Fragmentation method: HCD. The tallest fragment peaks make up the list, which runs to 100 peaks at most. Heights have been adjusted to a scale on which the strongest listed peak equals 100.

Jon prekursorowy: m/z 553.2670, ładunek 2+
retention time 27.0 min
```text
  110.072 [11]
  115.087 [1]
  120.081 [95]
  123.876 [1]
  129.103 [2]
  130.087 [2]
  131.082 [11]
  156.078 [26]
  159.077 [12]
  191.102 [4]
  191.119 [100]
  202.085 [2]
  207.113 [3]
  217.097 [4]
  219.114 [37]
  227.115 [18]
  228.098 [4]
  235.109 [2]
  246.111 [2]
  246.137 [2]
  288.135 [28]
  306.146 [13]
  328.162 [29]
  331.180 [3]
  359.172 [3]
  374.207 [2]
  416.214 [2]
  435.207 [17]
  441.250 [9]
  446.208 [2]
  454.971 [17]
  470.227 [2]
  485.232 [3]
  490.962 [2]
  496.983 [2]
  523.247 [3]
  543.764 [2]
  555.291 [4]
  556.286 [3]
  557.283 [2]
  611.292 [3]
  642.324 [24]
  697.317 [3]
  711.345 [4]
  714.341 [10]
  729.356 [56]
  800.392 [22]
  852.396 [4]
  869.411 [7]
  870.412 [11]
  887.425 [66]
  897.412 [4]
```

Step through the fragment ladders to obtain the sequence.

Given a precursor m/z of 553.2670 and a charge of 2+, the neutral mass equals 1104.519 Da.

y ladder (C-terminus first), start = water + proton (19.018):
y1 156.078: +137.060 = H
y2 227.115: +71.037 = A
y3 328.162: +101.047 = T
y4 441.250: +113.088 = L/I
y5 555.291: +114.041 = N
y6 642.324: +87.033 = S
y7 729.356: +87.032 = S
y8 800.392: +71.036 = A
y9 887.425: +87.033 = S
How far from the last y ion to MH+? 218.10 = a mass that would fit A + F

b-ion series, N-terminus onward, starting at 1.007 (a proton):
b2 219.114: +218.107 = a mass that would fit A + F
b3 306.146: +87.032 = S

So far the sequence reads [218.107]SASSNLTAH, with masses in place of the unread parts. Leu and Ile weigh the same, so both are written L.

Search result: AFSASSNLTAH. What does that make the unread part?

AF weighs 218.106, for the gap of 218.107.
The whole peptide comes to 1104.520 Da, against 1104.519 measured.

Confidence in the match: very high
Explained peaks: {"immonium H": 110.072, "immonium F": 120.081, "int(SA-CO)": 131.082, "y1": 156.078, "int(SA)": 159.077, "a2": 191.119, "int(SN)": 202.085, "int(FS-CO)": 207.113, "int(FS-H2O)": 217.097, "b2": 219.114, "y2": 227.115, "int(SAS-H2O)": 228.098, "int(FS)": 235.109, "int(SAS)": 246.111, "b3-H2O": 288.135, "b3": 306.146, "y3": 328.162, "b4-H2O": 359.172, "int(SNLT)": 416.214, "y9-H2O 2+": 435.207, "y4": 441.250, "b5-H2O": 446.208, "y5": 555.291, "y6": 642.324, "y7-H2O": 711.345, "y7": 729.356, "y8": 800.392, "y9-H2O": 869.411, "y9": 887.425}